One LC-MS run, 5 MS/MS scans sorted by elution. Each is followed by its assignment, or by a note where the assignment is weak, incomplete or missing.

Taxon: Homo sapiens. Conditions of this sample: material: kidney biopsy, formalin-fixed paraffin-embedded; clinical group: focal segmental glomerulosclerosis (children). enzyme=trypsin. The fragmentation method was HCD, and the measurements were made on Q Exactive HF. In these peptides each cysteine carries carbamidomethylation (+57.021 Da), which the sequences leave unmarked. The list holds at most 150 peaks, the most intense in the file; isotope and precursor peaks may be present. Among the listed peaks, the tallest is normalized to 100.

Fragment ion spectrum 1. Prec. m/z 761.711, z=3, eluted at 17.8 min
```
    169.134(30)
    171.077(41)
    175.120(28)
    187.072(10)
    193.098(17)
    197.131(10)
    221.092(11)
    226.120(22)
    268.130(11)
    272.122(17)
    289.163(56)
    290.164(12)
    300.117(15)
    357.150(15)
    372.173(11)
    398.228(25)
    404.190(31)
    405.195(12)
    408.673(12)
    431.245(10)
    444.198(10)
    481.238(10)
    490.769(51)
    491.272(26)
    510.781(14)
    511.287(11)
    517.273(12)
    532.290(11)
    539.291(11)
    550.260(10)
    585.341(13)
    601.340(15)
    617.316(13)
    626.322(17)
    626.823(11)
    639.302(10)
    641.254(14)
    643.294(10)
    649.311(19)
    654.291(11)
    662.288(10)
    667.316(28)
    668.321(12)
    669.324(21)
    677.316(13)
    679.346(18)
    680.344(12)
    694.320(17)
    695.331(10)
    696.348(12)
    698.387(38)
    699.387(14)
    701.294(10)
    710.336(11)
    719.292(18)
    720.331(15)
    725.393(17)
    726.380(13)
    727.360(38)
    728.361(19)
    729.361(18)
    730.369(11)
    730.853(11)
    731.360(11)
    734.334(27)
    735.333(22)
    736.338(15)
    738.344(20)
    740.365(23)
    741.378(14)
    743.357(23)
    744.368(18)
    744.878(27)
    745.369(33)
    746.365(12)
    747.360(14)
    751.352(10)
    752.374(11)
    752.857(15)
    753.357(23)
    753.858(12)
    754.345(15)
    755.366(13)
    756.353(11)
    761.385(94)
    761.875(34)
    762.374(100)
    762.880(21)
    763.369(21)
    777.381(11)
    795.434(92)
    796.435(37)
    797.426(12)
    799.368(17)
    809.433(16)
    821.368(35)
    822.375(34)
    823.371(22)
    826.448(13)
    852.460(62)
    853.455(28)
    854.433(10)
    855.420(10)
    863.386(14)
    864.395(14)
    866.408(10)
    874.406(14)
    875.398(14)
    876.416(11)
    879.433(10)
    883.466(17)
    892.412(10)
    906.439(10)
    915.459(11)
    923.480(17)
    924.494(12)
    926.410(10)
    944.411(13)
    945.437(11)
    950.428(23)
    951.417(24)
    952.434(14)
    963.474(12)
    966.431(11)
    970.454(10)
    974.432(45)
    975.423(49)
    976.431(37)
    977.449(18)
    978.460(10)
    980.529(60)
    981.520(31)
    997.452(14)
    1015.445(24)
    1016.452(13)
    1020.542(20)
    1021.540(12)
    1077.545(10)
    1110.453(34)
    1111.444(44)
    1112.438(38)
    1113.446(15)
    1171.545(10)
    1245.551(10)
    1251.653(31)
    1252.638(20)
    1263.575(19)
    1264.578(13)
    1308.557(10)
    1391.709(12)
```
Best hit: GEGGPP[Oxidation]GVAGPP[Oxidation]GGSGPAGPP[Oxidation]GPQGVK - speculative
Assigned peaks: 585.341 is y6, 698.387 is y7, 795.434 is y8, 398.228 is y8++, 852.460 is y9, 923.480 is y10, 1020.542 is y11, 510.781 is y11++, 539.291 is y12++, 1391.709 is y16, 696.348 is y16++, 744.878 is y17++, 187.072 is b2, 667.316 is b8, 738.344 is b9, 892.412 is b11, 1263.575 is b16, 720.331 is b9-H2O, 874.406 is b11-H2O, 1245.551 is b16-H2O, 226.120 is int. AGP, 268.130 is int. GPP[Oxidation], 511.287 is y11++ isotope, 668.321 is b8 isotope, 699.387 is y7 isotope, 796.435 is y8 isotope, 1021.540 is y11 isotope, 1264.578 is b16 isotope

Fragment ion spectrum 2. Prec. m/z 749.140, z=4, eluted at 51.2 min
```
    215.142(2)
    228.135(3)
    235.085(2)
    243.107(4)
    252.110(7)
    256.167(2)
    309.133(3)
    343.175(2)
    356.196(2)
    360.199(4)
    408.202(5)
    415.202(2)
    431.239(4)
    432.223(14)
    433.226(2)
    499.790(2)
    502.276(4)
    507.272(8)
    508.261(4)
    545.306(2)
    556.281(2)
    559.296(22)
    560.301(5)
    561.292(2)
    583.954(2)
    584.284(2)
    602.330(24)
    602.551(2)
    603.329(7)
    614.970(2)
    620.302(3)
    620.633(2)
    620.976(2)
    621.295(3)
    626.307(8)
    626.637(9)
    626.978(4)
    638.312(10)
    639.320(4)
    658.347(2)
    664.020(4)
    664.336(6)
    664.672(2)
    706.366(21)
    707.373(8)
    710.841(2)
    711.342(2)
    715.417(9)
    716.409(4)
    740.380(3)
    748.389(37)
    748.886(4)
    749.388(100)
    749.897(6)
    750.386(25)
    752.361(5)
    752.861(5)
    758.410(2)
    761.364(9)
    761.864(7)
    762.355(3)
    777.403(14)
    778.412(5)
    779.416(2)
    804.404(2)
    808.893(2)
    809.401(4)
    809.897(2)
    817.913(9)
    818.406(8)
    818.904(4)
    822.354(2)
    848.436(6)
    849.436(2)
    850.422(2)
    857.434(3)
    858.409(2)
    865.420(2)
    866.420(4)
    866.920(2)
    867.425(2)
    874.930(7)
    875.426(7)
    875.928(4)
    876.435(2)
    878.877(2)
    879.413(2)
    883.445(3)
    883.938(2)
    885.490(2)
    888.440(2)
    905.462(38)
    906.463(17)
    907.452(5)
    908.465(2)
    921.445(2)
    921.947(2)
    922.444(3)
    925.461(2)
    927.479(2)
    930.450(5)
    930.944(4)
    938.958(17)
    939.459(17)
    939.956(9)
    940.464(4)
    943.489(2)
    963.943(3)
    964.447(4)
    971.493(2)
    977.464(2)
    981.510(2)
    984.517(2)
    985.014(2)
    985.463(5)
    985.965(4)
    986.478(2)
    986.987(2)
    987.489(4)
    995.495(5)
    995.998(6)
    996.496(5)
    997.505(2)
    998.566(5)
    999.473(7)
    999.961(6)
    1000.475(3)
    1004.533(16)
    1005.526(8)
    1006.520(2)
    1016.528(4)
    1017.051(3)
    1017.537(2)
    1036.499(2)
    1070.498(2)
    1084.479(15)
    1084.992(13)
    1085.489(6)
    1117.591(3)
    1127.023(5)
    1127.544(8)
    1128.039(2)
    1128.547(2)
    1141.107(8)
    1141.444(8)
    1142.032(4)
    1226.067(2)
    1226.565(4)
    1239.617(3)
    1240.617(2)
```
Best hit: no confident match

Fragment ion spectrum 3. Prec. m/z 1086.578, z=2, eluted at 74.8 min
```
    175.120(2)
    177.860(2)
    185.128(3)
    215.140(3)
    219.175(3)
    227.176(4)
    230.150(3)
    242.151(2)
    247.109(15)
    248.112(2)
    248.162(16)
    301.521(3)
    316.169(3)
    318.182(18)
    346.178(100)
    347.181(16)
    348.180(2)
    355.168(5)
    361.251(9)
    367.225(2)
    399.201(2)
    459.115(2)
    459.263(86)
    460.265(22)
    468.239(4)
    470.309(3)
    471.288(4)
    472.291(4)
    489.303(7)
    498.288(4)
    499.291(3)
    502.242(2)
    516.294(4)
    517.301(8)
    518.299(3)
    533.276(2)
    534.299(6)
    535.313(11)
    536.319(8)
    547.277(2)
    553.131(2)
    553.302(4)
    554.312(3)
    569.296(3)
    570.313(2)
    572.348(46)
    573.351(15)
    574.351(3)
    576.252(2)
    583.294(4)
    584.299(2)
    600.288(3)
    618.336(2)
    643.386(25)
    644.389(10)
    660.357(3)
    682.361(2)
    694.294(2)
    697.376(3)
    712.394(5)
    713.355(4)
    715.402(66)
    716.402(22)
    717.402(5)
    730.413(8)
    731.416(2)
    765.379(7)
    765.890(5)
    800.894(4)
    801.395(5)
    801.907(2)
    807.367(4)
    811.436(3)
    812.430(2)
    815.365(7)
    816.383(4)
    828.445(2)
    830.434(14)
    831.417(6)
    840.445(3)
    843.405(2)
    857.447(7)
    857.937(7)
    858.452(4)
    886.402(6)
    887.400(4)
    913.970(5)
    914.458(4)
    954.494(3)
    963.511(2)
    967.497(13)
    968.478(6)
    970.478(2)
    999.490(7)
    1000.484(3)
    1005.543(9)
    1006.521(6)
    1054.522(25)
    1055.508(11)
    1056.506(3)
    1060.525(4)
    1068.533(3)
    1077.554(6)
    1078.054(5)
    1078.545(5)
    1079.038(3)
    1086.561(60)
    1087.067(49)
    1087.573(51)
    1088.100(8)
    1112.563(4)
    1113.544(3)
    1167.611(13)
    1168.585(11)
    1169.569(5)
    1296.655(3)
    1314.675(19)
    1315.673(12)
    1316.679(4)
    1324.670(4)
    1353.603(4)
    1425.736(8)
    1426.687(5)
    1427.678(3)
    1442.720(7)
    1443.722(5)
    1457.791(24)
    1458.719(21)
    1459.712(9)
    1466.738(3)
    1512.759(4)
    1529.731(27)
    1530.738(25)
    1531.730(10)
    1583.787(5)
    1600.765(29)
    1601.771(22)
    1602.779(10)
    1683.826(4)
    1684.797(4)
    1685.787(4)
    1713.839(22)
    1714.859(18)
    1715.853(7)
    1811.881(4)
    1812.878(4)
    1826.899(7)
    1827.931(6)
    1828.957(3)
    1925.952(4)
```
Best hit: [Formyl]-AFVILASQFLSHDPEQLTK - good
Chemical formula: C100H154N24O30; Bond coverage: 16 of 18; Taxon: Homo sapiens; Order not fixed by the main ion series: A1-F2, T18-K19
Assigned peaks: 248.162 is y2, 361.251 is y3, 489.303 is y4, 618.336 is y5, 715.402 is y6, 830.434 is y7, 967.497 is y8, 1054.522 is y9, 1167.611 is y10, 1314.675 is y11, 1442.720 is y12, 1529.731 is y13, 765.379 is y13++, 1600.765 is y14, 800.894 is y14++, 857.447 is y15++, 913.970 is y16++, 963.511 is y17++, 247.109 is b2, 346.178 is b3, 459.263 is b4, 572.348 is b5, 643.386 is b6, 730.413 is b7, 1005.543 is b9, 1683.826 is b15, 1811.881 is b16, 230.150 is y2-H2O, 471.288 is y4-H2O, 697.376 is y6-H2O, 1296.655 is y11-H2O, 713.355 is y12-NH3++, 1512.759 is y13-NH3, 1583.787 is y14-NH3, 712.394 is b7-H2O, 954.494 is b17-NH3++, 318.182 is a3, 1077.554 is p-H2O++, 185.128 is int. LA, 215.140 is int. LT, 227.176 is int. IL, 242.151 is int. QL, 569.296 is int. PEQLT, 248.112 is b2 isotope, 347.181 is b3 isotope, 460.265 is b4 isotope, 573.351 is b5 isotope, 574.351 is b5 2nd isotope, 644.389 is b6 isotope, 716.402 is y6 isotope, 717.402 is y6 2nd isotope, 731.416 is b7 isotope, 801.395 is y14++ isotope, 1078.054 is p-H2O++ isotope, 1315.673 is y11 isotope, 1316.679 is y11 2nd isotope, 1443.722 is y12 isotope, 1530.738 is y13 isotope, 1531.730 is y13 2nd isotope, 1601.771 is y14 isotope, 1602.779 is y14 2nd isotope, 1812.878 is b16 isotope

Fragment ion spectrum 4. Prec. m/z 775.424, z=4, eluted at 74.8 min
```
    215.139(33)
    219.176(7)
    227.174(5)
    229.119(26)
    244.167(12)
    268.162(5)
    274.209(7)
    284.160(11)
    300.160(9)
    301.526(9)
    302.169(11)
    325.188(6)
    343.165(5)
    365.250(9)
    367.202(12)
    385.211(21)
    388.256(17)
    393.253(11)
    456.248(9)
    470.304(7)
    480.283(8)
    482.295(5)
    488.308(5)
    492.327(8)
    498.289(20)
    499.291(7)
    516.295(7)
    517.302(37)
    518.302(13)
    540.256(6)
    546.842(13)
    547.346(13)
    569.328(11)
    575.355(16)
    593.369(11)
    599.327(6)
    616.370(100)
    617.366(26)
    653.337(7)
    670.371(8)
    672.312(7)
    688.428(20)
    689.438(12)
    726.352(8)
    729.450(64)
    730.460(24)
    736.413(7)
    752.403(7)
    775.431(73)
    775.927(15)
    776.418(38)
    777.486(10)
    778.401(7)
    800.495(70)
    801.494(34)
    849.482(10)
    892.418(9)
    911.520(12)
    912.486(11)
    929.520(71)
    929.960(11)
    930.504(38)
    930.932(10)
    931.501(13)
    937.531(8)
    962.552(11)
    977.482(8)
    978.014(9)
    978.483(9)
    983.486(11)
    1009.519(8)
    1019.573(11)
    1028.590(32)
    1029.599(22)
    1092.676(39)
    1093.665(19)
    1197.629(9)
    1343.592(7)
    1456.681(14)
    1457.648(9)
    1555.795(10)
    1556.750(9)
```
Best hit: unknown

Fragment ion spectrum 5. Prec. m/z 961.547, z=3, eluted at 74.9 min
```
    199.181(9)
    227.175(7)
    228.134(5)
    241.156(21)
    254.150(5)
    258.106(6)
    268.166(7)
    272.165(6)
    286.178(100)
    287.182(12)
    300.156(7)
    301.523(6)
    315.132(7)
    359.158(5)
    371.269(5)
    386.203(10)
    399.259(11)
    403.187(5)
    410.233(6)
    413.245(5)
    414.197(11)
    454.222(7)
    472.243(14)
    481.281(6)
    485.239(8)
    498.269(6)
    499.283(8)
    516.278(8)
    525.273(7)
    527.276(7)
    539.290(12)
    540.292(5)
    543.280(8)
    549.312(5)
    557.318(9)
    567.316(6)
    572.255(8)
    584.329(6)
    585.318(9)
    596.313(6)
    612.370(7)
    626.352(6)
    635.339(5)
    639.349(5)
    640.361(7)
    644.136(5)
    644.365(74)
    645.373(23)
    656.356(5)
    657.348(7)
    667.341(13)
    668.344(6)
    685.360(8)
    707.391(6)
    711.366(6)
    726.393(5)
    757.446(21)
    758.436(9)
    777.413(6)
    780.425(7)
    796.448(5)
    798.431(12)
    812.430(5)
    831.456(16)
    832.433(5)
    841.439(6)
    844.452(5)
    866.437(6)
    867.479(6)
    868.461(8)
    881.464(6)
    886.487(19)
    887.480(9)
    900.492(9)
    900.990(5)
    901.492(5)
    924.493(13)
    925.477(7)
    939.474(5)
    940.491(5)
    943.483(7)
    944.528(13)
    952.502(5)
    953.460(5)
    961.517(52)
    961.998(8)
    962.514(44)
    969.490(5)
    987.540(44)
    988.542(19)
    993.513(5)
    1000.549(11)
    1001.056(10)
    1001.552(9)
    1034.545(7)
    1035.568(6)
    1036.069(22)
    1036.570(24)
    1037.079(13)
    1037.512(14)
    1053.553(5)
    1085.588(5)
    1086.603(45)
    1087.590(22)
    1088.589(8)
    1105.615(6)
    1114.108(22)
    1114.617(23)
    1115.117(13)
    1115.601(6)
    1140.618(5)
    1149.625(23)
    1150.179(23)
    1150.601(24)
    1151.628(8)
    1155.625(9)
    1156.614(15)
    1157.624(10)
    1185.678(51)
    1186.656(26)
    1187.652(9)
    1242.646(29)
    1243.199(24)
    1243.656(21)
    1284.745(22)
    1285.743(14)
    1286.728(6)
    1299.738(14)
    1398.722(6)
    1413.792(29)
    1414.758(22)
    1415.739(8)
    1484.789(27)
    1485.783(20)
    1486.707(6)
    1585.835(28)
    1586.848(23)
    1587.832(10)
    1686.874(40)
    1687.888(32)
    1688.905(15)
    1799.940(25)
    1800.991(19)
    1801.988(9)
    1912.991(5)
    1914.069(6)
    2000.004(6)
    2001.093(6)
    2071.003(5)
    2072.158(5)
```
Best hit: TALLDAAGVASLLTTAEVVVTEIPK[Methyl]EEK - speculative; alternatively TALLDAAGVASLLTTAEVVVTEIPKEE[Methyl]K - speculative; alternatively TALLDAAGVASLLTTAEVVVTEIPKE[Methyl]EK - speculative; alternatively TALLDAAGVASLLTTAEVVVTEIPKEEK[Methyl] - speculative
The fragments leave the site open.
Taxon: Homo sapiens
Assigned peaks, assuming the first: 644.365 is y5, 757.446 is y6, 886.487 is y7, 987.540 is y8, 1086.603 is y9, 1185.678 is y10, 1284.745 is y11, 1413.792 is y12, 707.391 is y12++, 1484.789 is y13, 1585.835 is y14, 900.492 is y16++, 1000.549 is y18++, 1036.069 is y19++, 1114.108 is y21++, 1149.625 is y22++, 286.178 is b3, 399.259 is b4, 585.318 is b6, 656.356 is b7, 626.352 is y5-H2O, 868.461 is y7-H2O, 584.329 is y10-H2O++, 1105.615 is y21-NH3++, 1140.618 is y22-H2O++, 268.166 is b3-H2O, 567.316 is b6-H2O, 952.502 is b11-H2O, 199.181 is int. LL-CO, 227.175 is int. LL, 228.134 is int. AGV, 258.106 is int. DAA, 300.156 is int. LDA, 315.132 is int. DAAG, 287.182 is b3 isotope, 645.373 is y5 isotope, 900.990 is y16++ isotope, 901.492 is y16++ 2nd isotope, 988.542 is y8 isotope, 1001.056 is y18++ isotope, 1001.552 is y18++ 2nd isotope, 1036.570 is y19++ isotope, 1037.079 is y19++ 2nd isotope, 1114.617 is y21++ isotope, 1115.117 is y21++ 2nd isotope, 1285.743 is y11 isotope, 1485.783 is y13 isotope, 1586.848 is y14 isotope